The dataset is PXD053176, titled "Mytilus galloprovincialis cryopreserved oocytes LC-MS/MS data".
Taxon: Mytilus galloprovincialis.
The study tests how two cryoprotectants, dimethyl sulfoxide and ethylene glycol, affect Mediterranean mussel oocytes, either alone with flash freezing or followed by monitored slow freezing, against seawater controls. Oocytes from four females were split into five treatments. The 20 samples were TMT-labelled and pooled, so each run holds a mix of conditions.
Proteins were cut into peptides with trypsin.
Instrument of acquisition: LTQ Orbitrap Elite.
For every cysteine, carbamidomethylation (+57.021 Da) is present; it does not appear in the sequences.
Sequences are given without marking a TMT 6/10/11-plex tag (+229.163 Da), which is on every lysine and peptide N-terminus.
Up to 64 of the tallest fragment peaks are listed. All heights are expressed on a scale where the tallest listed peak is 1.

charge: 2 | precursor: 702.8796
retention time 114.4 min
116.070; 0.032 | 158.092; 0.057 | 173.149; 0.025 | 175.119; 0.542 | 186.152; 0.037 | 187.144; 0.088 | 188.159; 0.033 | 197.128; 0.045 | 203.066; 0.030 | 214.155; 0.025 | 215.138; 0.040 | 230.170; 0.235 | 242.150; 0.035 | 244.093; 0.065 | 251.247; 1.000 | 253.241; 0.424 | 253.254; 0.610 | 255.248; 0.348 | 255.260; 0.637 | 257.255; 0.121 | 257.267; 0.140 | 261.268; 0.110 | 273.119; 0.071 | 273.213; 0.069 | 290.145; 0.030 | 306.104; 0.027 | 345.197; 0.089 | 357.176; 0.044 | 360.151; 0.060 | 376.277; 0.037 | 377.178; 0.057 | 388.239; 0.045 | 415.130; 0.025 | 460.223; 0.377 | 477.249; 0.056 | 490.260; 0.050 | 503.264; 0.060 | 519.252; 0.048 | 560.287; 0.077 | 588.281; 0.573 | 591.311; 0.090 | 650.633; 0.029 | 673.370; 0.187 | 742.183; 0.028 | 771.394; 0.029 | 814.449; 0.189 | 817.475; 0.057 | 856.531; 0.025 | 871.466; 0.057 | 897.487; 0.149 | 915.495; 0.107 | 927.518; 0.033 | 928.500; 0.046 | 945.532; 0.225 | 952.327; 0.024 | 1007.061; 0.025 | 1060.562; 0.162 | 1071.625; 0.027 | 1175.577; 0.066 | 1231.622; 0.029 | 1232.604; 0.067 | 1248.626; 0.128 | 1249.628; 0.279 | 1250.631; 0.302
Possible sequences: {"DDQLITISN(deam)R": 0.99}
Molecular formula: C56[13C]4H102N15[15N]O22
Monoisotopic mass: 1403.7459 Da
Bond coverage: 8 of 9
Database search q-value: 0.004
Measured neutral mass: 1403.745 Da
Assignments:
116.070; 0.032 ? | 158.092; 0.057 y1-17 | 173.149; 0.025 ? | 175.119; 0.542 y1 | 186.152; 0.037 ? | 187.144; 0.088 ? | 188.159; 0.033 ? | 197.128; 0.045 ? | 203.066; 0.030 ? | 214.155; 0.025 ? | 215.138; 0.040 ? | 230.170; 0.235 tag ion | 242.150; 0.035 ? | 244.093; 0.065 ? | 251.247; 1.000 ? | 253.241; 0.424 ? | 253.254; 0.610 ? | 255.248; 0.348 ? | 255.260; 0.637 ? | 257.255; 0.121 ? | 257.267; 0.140 ? | 261.268; 0.110 ? | 273.119; 0.071 y2-17 | 273.213; 0.069 ? | 290.145; 0.030 y2 | 306.104; 0.027 ? | 345.197; 0.089 b1 | 357.176; 0.044 int DQL | 360.151; 0.060 y3-17 | 376.277; 0.037 ? | 377.178; 0.057 y3 | 388.239; 0.045 ? | 415.130; 0.025 ? | 460.223; 0.377 b2 | 477.249; 0.056 ? | 490.260; 0.050 y4 | 503.264; 0.060 ? | 519.252; 0.048 ? | 560.287; 0.077 a3 | 588.281; 0.573 b3 | 591.311; 0.090 y5 | 650.633; 0.029 ? | 673.370; 0.187 ? | 742.183; 0.028 ? | 771.394; 0.029 ? | 814.449; 0.189 b5 | 817.475; 0.057 y7 | 856.531; 0.025 ? | 871.466; 0.057 ? | 897.487; 0.149 b6-18 | 915.495; 0.107 b6 | 927.518; 0.033 y8-18 | 928.500; 0.046 y8-17 | 945.532; 0.225 y8 | 952.327; 0.024 ? | 1007.061; 0.025 ? | 1060.562; 0.162 y9 | 1071.625; 0.027 ? | 1175.577; 0.066 ? | 1231.622; 0.029 ? | 1232.604; 0.067 ? | 1248.626; 0.128 ? | 1249.628; 0.279 ? | 1250.631; 0.302 ?